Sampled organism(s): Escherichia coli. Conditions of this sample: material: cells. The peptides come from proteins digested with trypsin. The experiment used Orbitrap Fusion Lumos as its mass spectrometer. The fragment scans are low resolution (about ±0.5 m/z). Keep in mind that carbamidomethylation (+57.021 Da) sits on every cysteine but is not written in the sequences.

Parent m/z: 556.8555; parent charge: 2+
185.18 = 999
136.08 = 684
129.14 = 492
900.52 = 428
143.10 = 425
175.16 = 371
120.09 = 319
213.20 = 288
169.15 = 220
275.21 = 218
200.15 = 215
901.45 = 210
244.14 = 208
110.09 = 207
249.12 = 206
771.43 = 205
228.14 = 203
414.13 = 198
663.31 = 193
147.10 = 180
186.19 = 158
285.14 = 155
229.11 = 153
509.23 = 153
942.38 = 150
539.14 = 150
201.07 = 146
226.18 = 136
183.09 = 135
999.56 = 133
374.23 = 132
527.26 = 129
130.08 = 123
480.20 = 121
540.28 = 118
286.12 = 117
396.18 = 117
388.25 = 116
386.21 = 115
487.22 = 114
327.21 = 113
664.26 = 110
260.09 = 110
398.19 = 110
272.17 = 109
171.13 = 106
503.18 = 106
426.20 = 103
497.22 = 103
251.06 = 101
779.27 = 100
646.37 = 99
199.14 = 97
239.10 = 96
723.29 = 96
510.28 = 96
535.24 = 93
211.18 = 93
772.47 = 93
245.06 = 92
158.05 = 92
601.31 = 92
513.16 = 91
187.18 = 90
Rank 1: IVEGINLVKK
Reliability: 0.99
Competing matches: none in contention
PTMs: none; Chemical formula: C51H93N13O14; Explained intensity: 32%; Bond coverage: 8 of 9; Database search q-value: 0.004
Ion assignments: 147.10 is y(1), 275.21 is y(2), 374.23 is y(3), 487.22 is y(4), 601.31 is y(5), 771.43 is y(7), 386.21 is y(7) 2+, 900.52 is y(8), 999.56 is y(9), 213.20 is b(2), 129.14 is y(1)-H2O, 185.18 is a(2), 772.47 is y(7) isotope, 901.45 is y(8) isotope